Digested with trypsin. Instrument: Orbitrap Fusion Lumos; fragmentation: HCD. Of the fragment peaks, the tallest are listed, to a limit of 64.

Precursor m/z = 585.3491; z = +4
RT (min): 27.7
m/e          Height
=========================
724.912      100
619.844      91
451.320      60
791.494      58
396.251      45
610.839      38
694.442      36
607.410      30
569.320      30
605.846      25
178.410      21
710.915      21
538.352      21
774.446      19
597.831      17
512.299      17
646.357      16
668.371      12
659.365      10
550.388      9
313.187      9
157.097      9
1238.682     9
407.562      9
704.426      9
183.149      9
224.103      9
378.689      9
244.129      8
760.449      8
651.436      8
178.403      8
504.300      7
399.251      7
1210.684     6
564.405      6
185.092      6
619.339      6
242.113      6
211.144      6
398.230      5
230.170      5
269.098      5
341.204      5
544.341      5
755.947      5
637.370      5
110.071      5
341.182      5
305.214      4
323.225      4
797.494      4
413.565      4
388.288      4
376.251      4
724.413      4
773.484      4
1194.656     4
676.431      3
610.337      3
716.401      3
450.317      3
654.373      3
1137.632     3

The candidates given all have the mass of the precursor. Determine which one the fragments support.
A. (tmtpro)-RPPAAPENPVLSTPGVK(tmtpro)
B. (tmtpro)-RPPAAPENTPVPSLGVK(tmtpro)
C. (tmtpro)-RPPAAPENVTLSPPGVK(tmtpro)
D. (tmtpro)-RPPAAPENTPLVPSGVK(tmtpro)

Answer: D

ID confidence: 99%
Peak labels: 157.097 (internal-GV), 183.149 (internal-PL-CO), 185.092 (internal-PS), 211.144 (internal-PL), 224.103 (internal-PSG-H2O), 242.113 (internal-PSG), 244.129 (internal-SGV), 305.214 (intact tag), 341.182 (internal-VPSG), 396.251 (y5^2+), 399.251 (b5^2+), 451.320 (y1), 512.299 (b7^2+), 550.388 (y2), 569.320 (b8^2+), 607.410 (y3), 610.839 (b9-H2O^2+), 619.844 (b9^2+), 659.365 (b10-H2O^2+), 668.371 (b10^2+), 676.431 (y4-H2O), 694.442 (y4), 716.401 (b11-NH3^2+), 724.912 (b11^2+), 773.484 (y5-H2O), 774.446 (b12^2+), 791.494 (y5), 797.494 (b5), 1137.632 (b8), 1210.684 (a9), 1238.682 (b9)